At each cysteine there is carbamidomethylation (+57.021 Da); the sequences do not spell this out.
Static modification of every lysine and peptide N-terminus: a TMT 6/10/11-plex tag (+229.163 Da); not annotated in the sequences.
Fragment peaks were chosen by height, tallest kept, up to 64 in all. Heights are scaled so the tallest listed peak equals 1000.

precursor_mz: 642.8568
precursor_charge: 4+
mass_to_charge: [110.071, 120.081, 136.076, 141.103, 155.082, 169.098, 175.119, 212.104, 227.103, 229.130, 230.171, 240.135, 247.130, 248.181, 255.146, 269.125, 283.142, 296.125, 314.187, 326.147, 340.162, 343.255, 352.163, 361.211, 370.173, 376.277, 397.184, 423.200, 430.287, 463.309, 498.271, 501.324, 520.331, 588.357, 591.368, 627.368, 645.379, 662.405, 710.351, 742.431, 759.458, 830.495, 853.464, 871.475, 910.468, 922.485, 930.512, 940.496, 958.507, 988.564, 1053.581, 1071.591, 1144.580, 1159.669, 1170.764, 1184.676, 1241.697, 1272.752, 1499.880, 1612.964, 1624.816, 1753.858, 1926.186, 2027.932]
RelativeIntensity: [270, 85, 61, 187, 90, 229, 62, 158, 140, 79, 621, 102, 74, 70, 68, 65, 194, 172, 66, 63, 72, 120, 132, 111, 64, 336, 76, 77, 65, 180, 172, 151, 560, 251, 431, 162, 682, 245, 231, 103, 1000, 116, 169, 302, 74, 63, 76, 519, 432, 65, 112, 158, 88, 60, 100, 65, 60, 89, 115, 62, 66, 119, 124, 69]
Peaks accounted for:
m/z 141.103: internal AP-CO
m/z 155.082: internal GP
m/z 169.098: internal AP
m/z 212.104: internal GGP
m/z 227.103: internal PE
m/z 230.171: cleaved tag
m/z 240.135: internal AAP
m/z 269.125: internal GGPG
m/z 283.142: internal PGGA
m/z 343.255: b1
m/z 370.173: internal PGGAS
m/z 376.277: y1
m/z 430.287: b2
m/z 463.309: y2
m/z 501.324: b3
m/z 520.331: y3
m/z 588.357: b4
m/z 591.368: y4
m/z 627.368: b5-H2O
m/z 645.379: b5
m/z 662.405: y5
m/z 742.431: b6
m/z 759.458: y6
m/z 830.495: y7
m/z 853.464: b7-H2O
m/z 871.475: b7
m/z 930.512: a8
m/z 940.496: b8-H2O
m/z 958.507: b8
m/z 988.564: y9
m/z 1053.581: b9-H2O
m/z 1071.591: b9
m/z 1184.676: b10
m/z 1241.697: b11
Sequence: ISASGPESLLGGPGGASAAPAAGSK
Conf.: very high, 99%
Alternatives: none close
PTMs: only the fixed ones; Formula: C105[13C]8H188N28[15N]2O37; Backbone bonds with an ion: 19 of 24; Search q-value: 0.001; Residues whose order the peaks leave open: G12-A16, S17-A18

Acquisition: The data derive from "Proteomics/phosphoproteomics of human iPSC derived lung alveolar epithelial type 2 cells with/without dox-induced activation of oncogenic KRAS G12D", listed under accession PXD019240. Sample source (organism): Homo sapiens. Sample conditions: strain: iPSC line with NKX2-1 GFP and SFTPC tdTomato reporters; material: iPSC-derived alveolar epithelial type 2 cells; genotype: doxycycline-inducible KRAS G12D in AAVS1; extract: whole proteome; tmt mix: doxycycline vs vehicle. Cleavage enzyme: trypsin. Measurements were performed with Q Exactive HF-X as the instrument. Peaks come from MaxQuant's processed lists, in which most multiply charged fragments are given as 1+.